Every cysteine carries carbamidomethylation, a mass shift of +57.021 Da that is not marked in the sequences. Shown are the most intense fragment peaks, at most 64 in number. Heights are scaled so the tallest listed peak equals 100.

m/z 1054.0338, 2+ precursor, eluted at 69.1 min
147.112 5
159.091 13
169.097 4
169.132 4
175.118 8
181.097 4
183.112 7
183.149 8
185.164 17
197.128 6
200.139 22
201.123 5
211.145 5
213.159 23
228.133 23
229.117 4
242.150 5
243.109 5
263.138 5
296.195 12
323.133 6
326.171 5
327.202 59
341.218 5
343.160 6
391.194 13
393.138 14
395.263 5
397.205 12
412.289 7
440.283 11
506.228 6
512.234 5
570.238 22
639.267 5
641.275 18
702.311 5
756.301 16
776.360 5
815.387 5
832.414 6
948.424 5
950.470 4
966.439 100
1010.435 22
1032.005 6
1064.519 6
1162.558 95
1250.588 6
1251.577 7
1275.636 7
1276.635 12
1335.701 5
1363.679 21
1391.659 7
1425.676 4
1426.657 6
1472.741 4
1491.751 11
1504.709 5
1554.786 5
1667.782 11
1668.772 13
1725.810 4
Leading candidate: VLNIYNDIPVPIDEDSYK
Match probability: 0.99
PTMs: none
Calculated mass: 2106.0521 Da
Intensity explained: 73%
Bonds covered: 12 of 17
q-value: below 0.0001
Measured neutral mass: 2106.053 Da
Order taken from the database: V1-L2, N6-D7, P9-V10, P11-I12, S16-Y17
Peaks accounted for:
147.112 5 y1
159.091 13 ?
169.097 4 ?
169.132 4 int. PV-CO
175.118 8 ?
181.097 4 ?
183.112 7 ?
183.149 8 int. IP-CO
185.164 17 a2
197.128 6 int. PV
200.139 22 int. LN-CO
201.123 5 int. DI-CO
211.145 5 int. IP
213.159 23 b2
228.133 23 int. LN
229.117 4 int. DI
242.150 5 ?
243.109 5 ?
263.138 5 ?
296.195 12 ?
323.133 6 ?
326.171 5 int. DIP
327.202 59 b3
341.218 5 int. LNI
343.160 6 int. NDI
391.194 13 int. NIY
393.138 14 int. YND
395.263 5 ?
397.205 12 y3
412.289 7 a4
440.283 11 b4
506.228 6 ?
512.234 5 y4
570.238 22 int. PIDED
639.267 5 ?
641.275 18 y5
702.311 5 ?
756.301 16 y6
776.360 5 ?
815.387 5 b7-NH3
832.414 6 b7
948.424 5 y8-H2O
950.470 4 ?
966.439 100 y8
1010.435 22 ?
1032.005 6 ?
1064.519 6 ?
1162.558 95 y10
1250.588 6 ?
1251.577 7 ?
1275.636 7 y11
1276.635 12 y11 M+1
1335.701 5 ?
1363.679 21 ?
1391.659 7 ?
1425.676 4 ?
1426.657 6 ?
1472.741 4 ?
1491.751 11 ?
1504.709 5 y13
1554.786 5 ?
1667.782 11 y14
1668.772 13 y14 M+1
1725.810 4 ?

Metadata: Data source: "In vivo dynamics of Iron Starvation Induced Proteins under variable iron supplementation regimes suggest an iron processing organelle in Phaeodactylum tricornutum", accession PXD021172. The sample analysed here came from Phaeodactylum tricornutum. Recorded for this sample: material: cells. The digesting enzyme was trypsin. The instrument used was Q Exactive Plus.